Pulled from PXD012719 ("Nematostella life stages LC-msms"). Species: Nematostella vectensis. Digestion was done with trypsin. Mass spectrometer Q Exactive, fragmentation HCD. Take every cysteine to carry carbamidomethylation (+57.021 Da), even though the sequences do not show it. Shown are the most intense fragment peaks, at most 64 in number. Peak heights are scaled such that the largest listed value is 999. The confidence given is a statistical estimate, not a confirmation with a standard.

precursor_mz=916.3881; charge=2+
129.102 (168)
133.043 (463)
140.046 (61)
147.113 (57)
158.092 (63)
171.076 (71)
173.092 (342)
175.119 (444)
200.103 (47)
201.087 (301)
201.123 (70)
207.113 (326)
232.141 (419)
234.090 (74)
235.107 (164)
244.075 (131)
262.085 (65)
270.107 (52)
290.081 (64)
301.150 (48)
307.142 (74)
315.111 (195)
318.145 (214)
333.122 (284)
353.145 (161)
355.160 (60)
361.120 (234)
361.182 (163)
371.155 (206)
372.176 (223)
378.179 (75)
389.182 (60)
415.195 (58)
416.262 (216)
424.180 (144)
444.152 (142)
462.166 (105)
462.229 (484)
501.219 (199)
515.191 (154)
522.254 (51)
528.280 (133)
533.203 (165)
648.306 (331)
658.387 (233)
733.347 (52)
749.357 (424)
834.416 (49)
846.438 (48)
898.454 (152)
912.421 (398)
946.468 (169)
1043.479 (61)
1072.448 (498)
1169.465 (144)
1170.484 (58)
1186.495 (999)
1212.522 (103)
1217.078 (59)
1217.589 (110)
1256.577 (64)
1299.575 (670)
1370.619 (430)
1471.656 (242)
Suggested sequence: AECTALNCYTWTEGR (confidence 99%)
PTMs: only the fixed ones
Formula: C76H114N22O27S2
Theoretical neutral mass: 1830.7665 Da
Explained intensity: 66%
Protein: Malic enzyme (NEMVEDRAFT_v1g173675, A7SRZ0)
Residues: 415-429
Protein's organism: Nematostella vectensis
Annotation: 133.043 -> C(cam) immonium; 158.092 -> y1-NH3+; 173.092 -> a2+; 175.119 -> y1+; 201.087 -> b2+; 232.141 -> y2+; 234.090 -> internal CT-CO; 244.075 -> internal CT-H2O; 262.085 -> internal CT; 290.081 -> internal EC; 333.122 -> a3+; 361.120 -> b3+; 361.182 -> y3+; 389.182 -> internal TWT; 444.152 -> b4-H2O+; 462.166 -> b4+; 462.229 -> y4+; 515.191 -> b5-H2O+; 533.203 -> b5+; 648.306 -> y5+; 749.357 -> y6+; 912.421 -> y7+; 1072.448 -> y8+; 1169.465 -> y9-NH3+; 1186.495 -> y9+; 1299.575 -> y10+; 1370.619 -> y11+; 1471.656 -> y12+